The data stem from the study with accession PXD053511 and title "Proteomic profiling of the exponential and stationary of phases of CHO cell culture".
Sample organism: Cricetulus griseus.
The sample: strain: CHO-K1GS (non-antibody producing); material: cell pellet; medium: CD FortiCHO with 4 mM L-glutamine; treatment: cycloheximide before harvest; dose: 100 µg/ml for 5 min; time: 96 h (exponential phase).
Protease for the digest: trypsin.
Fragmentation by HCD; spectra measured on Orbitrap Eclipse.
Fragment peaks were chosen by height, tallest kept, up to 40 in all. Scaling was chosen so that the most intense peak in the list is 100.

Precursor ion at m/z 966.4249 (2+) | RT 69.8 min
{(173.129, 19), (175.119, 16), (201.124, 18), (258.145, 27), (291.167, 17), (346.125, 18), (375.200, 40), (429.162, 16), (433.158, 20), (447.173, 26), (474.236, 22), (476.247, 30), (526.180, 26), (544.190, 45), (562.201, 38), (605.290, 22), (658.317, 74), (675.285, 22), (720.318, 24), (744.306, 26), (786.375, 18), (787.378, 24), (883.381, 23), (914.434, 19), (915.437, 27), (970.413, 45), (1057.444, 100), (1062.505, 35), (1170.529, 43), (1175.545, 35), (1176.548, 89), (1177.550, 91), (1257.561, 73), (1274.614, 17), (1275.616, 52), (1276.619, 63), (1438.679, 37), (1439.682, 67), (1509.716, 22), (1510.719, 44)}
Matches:
1. [Acetyl]-STDTDLSLSSYDEGQGSK (almost certain, 99%)
Mods: acetylation on the N-terminus; Molecular formula: C78H122N20O37; Monoisotopic mass: 1930.8280 Da; Precursor mass error: +3.8 ppm; Cleavages seen: 12 of 17; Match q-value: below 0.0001; Precursor neutral mass: 1930.835 Da; Residues whose order the peaks leave open: S1-D3, G14-Q15, G16-K18
Peak annotations: [(291.167, "y_3"), (476.247, "y_5"), (605.290, "y_6"), (720.318, "y_7"), (883.381, "y_8"), (970.413, "y_9"), (1057.444, "y_10"), (1170.529, "y_11"), (1257.561, "y_12"), (346.125, "b_3"), (447.173, "b_4"), (562.201, "b_5"), (675.285, "b_6"), (429.162, "b_4-H2O"), (544.190, "b_5-H2O"), (744.306, "b_7-H2O"), (433.158, "int TDTD")]
Further peaks fit a co-eluting peptide: SLGYAYVNFQQPADAER [z=2] - y_1 175.119, b_2 201.124, b_3 258.145, y_3 375.200, y_6 658.317, y_7 786.375, y_8 914.434, y_10 1175.545, y_11 1274.614